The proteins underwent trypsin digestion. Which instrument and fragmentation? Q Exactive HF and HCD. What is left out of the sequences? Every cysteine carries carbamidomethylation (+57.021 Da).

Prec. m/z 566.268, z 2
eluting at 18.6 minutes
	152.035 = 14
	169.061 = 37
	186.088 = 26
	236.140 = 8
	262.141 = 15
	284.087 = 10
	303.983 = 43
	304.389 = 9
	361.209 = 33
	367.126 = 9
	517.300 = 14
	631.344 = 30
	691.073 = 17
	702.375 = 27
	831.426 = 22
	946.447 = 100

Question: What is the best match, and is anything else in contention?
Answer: GQDEANGVVDK 99%

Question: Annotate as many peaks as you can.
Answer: y9 (946.45); b2-17 (169.06); y3 (361.21); y6 (631.34); y7 (702.38); b2 (186.09); y8 (831.43); y2 (262.14); y5 (517.30); b3-17 (284.09)

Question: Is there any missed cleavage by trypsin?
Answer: Count: 0.

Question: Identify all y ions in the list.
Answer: y2, y3, y5, y6, y7, y8 and y9.